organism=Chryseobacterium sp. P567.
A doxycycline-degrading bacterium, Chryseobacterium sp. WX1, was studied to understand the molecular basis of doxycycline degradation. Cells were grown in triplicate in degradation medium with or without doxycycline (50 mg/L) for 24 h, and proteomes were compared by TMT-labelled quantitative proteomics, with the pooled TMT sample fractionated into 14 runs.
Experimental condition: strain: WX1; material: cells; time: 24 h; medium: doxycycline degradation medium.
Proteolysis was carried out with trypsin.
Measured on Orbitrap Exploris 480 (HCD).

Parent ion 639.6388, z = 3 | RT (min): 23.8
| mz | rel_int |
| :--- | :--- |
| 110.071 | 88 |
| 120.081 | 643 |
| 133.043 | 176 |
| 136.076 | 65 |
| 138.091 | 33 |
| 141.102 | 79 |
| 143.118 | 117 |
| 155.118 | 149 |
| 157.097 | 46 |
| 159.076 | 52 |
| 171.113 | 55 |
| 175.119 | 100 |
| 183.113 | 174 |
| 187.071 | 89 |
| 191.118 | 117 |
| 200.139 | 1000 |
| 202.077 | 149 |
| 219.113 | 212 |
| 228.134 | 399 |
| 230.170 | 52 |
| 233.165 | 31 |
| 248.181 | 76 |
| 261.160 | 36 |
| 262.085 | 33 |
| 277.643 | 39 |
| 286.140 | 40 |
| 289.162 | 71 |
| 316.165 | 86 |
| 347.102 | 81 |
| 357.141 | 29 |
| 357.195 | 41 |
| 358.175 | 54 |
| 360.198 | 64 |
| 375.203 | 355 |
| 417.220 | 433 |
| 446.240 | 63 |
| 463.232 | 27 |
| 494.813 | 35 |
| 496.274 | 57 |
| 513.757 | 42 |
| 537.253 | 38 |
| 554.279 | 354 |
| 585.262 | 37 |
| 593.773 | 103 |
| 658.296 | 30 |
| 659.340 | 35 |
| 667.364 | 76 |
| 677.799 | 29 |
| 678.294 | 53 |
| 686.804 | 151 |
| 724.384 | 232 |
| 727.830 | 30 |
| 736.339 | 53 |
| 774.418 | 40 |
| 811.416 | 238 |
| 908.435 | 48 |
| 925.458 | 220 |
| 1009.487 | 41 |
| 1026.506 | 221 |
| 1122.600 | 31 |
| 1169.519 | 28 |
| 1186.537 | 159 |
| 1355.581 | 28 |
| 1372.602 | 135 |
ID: NLFAVGEC[Carbamidomethyl]TNSGLHGANR (99%)
Modified residues: carbamidomethylation on C8
Formula: C79H125N27O27S
Precursor mass error: -0.7 ppm
Intensity explained: 86%
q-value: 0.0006
Interpreted peaks: 110.07 [immonium H], 120.08 [immonium F], 133.04 [immonium C(cam)], 143.12 [AV-CO internal], 157.10 [VG internal], 159.08 [GE-CO internal], 171.11 [AV internal], 175.12 [y1], 187.07 [GE internal], 191.12 [FA-CO internal], 200.14 [a2], 219.11 [FA internal], 228.13 [b2], 233.17 [LF-CO internal], 261.16 [LF internal], 262.09 [C[Carbamidomethyl]T internal], 277.64 [y5++], 286.14 [VGE internal], 289.16 [y2], 347.10 [GEC[Carbamidomethyl] internal], 357.20 [b3-H2O], 358.18 [b3-NH3], 360.20 [y3], 375.20 [b3], 417.22 [y4], 446.24 [b4], 463.23 [y9++], 513.76 [y10++], 537.25 [y5-NH3], 554.28 [y5], 585.26 [y11-NH3++], 593.77 [y11++], 658.30 [y12++], 667.36 [y6], 677.80 [y13-H2O++], 678.29 [y13-NH3++], 686.80 [y13++], 724.38 [y7], 727.83 [y14-NH3++], 736.34 [y14++], 811.42 [y8], 908.44 [y9-NH3], 925.46 [y9], 1009.49 [y10-NH3], 1026.51 [y10], 1169.52 [y11-NH3], 1186.54 [y11], 1355.58 [y13-NH3], 1372.60 [y13]